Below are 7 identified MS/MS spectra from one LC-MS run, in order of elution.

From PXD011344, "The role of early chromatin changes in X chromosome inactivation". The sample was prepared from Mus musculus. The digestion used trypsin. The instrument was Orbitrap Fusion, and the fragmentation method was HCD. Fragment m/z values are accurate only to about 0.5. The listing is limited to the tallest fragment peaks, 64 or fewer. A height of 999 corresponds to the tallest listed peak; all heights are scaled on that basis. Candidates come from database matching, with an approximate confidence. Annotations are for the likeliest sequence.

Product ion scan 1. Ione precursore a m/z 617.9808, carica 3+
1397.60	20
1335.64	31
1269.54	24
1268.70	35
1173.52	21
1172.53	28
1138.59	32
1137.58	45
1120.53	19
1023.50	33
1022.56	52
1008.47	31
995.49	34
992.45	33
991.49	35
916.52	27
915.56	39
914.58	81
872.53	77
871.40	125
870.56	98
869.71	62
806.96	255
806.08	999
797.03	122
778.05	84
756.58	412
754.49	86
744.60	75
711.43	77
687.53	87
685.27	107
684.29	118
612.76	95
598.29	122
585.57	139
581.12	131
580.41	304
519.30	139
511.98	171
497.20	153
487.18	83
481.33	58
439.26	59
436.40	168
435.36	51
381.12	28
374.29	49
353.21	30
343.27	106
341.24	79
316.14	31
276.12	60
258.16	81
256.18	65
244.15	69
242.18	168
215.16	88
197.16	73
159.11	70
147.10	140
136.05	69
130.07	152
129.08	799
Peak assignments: 129.08: y1-H2O | 136.05: Imm-Y | 147.10: y1 | 242.18: b2 | 258.16: y2-H2O | 276.12: y2 | 341.24: b3 | 435.36: b8-H2O++ | 439.26: y3 | 511.98: y8++ | 580.41: y14+++ | 756.58: y12++ | 797.03: y13-H2O++ | 806.08: y13++ | 1022.56: y8 | 1023.50: y8 M+1 | 1137.58: y9 | 1138.59: y9 M+1 | 1172.53: b10 | 1173.52: b10 M+1 | 1397.60: y11
Putative IDs:
1. LKVNEMDGERLQYEK (firm, 99%)
Elemental formula: C79H130N22O27S
Explained intensity: 52%
Bond coverage: 10 of 14
Residues whose order the peaks leave open: E5-M6, G8-R10, L11-Q12

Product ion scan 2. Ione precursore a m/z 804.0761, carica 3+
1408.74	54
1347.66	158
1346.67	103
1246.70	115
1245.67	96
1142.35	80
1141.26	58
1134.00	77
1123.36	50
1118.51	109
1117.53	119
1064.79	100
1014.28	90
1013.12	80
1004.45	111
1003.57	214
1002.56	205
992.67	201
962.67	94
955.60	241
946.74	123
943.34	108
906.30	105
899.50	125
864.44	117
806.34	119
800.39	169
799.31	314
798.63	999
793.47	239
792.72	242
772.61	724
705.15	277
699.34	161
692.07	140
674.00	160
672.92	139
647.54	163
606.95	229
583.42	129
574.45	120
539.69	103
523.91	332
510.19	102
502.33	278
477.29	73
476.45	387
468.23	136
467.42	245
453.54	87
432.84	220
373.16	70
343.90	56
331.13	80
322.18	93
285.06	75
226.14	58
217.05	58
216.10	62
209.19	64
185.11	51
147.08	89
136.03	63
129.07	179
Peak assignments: 129.07: y1-H2O | 147.08: y1 | 216.10: y2-H2O | 285.06: b2 | 331.13: y3-NH3 | 373.16: y10+++ | 432.84: b7++ | 476.45: b8++ | 502.33: y5 | 523.91: b9-H2O++ | 574.45: b10-H2O++ | 583.42: b10++ | 647.54: b11++ | 674.00: y12++ | 699.34: a6 | 705.15: b12++ | 864.44: b7 | 1002.56: y9 | 1003.57: b17++ | 1013.12: y18++ | 1117.53: y10 | 1245.67: y11 | 1346.67: y12 | 1408.74: b12
Putative IDs:
1. QRTPMLHSLTQDGTWRPGNSK (firm, 99%)
Elemental formula: C102H164N34O32S
Explained intensity: 37%
Bond coverage: 11 of 20
Residues whose order the peaks leave open: Q1-R2, P4-H7, G13-R16, G18-S20

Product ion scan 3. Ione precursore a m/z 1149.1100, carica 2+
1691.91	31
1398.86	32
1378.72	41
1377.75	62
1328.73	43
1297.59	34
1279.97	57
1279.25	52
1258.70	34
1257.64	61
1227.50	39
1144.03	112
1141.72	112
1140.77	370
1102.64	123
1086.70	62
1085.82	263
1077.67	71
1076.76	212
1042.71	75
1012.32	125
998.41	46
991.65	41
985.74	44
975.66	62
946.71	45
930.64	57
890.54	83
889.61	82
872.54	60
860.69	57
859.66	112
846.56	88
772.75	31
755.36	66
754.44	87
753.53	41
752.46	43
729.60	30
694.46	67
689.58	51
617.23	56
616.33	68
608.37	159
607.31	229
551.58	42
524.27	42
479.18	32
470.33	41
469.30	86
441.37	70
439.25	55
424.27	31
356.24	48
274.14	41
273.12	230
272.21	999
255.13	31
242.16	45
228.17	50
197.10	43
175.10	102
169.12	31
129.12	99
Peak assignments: 129.12: y1-H2O | 439.25: y3 | 607.31: y5 | 616.33: b5 | 729.60: b6 | 754.44: y6 | 1227.50: b12 | 1297.59: b13-NH3 | 1398.86: b14-NH3
Putative IDs:
1. KSREDLAAAVSVSTKFPAYEK (good, 90%)
Elemental formula: C102H165N27O33
Explained intensity: 12%
Bond coverage: 6 of 20
Residues whose order the peaks leave open: K1-D5, A7-V12, S13-K15, P17-A18, Y19-K21

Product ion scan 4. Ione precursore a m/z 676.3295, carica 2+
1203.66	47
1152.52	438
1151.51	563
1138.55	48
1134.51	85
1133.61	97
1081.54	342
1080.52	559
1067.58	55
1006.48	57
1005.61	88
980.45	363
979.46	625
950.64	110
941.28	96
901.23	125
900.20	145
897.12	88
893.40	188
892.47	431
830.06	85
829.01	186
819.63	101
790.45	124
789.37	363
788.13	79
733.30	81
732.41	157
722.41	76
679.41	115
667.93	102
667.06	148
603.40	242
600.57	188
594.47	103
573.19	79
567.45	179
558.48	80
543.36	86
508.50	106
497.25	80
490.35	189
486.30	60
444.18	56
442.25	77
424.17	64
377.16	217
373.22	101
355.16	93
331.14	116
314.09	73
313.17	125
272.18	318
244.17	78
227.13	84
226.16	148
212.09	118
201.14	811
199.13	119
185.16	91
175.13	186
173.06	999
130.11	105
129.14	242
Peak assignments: 173.06: a2 | 175.13: y1 | 201.14: b2 | 244.17: a3 | 272.18: b3 | 355.16: b4-H2O | 373.22: b4 | 377.16: y3 | 442.25: b5-H2O | 490.35: y4 or y9++ | 567.45: y11-H2O++ | 603.40: y5 | 732.41: y6 | 733.30: y6 M+1 | 789.37: y7 | 790.45: y7 M+1 | 892.47: y8 | 893.40: y8 M+1 | 979.46: y9 | 980.45: y9 M+1 | 1080.52: y10 | 1081.54: y10 M+1 | 1151.51: y11 | 1152.52: y11 M+1
Putative IDs:
1. SLATSCGEILSDR (firm, 99%)
Elemental formula: C54H94N16O22S
Explained intensity: 66%
Bond coverage: 9 of 12
Residues whose order the peaks leave open: S1-L2, S11-D12

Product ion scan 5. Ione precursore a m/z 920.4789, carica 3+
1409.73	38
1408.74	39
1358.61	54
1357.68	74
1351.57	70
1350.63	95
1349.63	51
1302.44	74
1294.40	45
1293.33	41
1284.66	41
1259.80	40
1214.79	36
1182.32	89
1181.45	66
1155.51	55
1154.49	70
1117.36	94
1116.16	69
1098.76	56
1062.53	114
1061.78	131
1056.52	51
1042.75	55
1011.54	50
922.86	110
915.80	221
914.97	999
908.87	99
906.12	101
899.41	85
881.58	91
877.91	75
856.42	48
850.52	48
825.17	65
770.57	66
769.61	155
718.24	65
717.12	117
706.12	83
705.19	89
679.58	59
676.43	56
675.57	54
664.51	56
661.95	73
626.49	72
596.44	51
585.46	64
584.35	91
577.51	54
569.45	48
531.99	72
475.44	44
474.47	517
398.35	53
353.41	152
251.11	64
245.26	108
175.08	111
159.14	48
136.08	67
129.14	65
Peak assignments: 175.08: y1 | 245.26: y4++ or y2-NH3 | 353.41: y6++ | 398.35: b3 | 474.47: y8++ | 531.99: y9++ | 596.44: y10++ | 705.19: y6 | 717.12: y12++ | 769.61: b6 | 770.57: b6 M+1 | 825.17: y14++ | 881.58: y15++ | 1062.53: y9 | 1117.36: y19++ | 1259.80: y21++ | 1293.33: b22++
Putative IDs:
1. KIRELETQISELQEDLESERASR (firm, 99%)
Elemental formula: C114H195N35O44
Explained intensity: 32%
Bond coverage: 12 of 22
Residues whose order the peaks leave open: K1-I2, L5-E6, T7-Q8, S10-E11, L12-Q13, L16-E17, S18-S22

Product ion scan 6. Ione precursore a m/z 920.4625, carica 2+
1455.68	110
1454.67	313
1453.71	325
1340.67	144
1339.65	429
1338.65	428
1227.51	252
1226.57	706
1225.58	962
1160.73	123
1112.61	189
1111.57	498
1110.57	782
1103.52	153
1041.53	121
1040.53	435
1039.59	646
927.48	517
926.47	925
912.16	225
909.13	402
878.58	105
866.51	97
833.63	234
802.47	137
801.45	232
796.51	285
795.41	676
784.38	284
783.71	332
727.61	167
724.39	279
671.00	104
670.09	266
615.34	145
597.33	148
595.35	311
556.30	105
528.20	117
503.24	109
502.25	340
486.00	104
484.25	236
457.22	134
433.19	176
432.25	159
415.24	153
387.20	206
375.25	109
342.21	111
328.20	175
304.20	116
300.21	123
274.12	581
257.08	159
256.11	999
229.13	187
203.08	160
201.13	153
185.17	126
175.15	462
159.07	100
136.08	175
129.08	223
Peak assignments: 136.08: Imm-Y | 175.15: y1 | 256.11: b3-H2O | 274.12: b3 | 304.20: y2 | 387.20: b4 | 415.24: y3-NH3 | 432.25: y3 | 484.25: b5-H2O | 502.25: b5 | 503.24: b5 M+1 | 595.35: y4 | 597.33: b6-H2O | 615.34: b6 | 670.09: y11++ | 724.39: y5 | 727.61: y12++ | 784.38: y13++ or b8-NH3 | 795.41: y6 | 796.51: y6 M+1 | 801.45: b8 | 802.47: b8 M+1 | 833.63: y14++ or b15++ | 926.47: y7 | 927.48: y7 M+1 | 1039.59: y8 | 1040.53: y8 M+1 | 1110.57: y9 | 1111.57: y9 M+1 | 1225.58: y10 | 1226.57: y10 M+1 | 1338.65: y11 | 1339.65: y11 M+1 | 1453.71: y12 | 1454.67: y12 M+1
Putative IDs:
1. SSVLDLDALMAEYKER (firm, 99%)
Elemental formula: C79H130N20O28S
Explained intensity: 75%
Bond coverage: 13 of 15
Residues whose order the peaks leave open: S1-V3

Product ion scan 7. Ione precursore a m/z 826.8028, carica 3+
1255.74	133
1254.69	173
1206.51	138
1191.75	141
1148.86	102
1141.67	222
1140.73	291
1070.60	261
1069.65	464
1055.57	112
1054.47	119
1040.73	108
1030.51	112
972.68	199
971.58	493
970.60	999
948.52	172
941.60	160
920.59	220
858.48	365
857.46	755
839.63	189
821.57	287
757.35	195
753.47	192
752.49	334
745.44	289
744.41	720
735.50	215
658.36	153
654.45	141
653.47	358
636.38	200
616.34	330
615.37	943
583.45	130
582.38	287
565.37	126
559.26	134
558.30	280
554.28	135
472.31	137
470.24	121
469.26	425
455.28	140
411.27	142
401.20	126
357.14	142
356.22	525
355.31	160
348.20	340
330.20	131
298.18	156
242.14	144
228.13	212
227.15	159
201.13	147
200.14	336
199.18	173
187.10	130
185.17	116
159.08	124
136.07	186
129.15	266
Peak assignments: 129.15: y1-H2O | 187.10: y2-NH3 | 200.14: a2 | 228.13: b2 | 330.20: y4-H2O | 348.20: y4 | 356.22: b3 | 357.14: b3 M+1 | 469.26: b4 | 470.24: b4 M+1 | 558.30: y6 | 559.26: y6 M+1 | 565.37: b5-NH3 | 582.38: b5 | 583.45: b5 M+1 | 615.37: y7 | 616.34: y7 M+1 | 636.38: b6-NH3 | 653.47: b6 | 654.45: b6 M+1 | 735.50: y15++ or b7-NH3 | 744.41: y8 | 745.44: y8 M+1 | 752.49: b7 | 753.47: b7 M+1 | 857.46: y9 | 858.48: y9 M+1 | 920.59: b9-H2O | 970.60: y10 | 971.58: y10 M+1 | 1069.65: y11 | 1070.60: y11 M+1 | 1140.73: y12 | 1141.67: y12 M+1 | 1254.69: y13 | 1255.74: y13 M+1
Putative IDs:
1. NLQLLAVSVASQNAVLLEGPIGSGK (firm, 99%)
Elemental formula: C109H188N30O35
Explained intensity: 73%
Bond coverage: 15 of 24
Residues whose order the peaks leave open: N1-L2, S8-Q12, P20-I21, G22-K25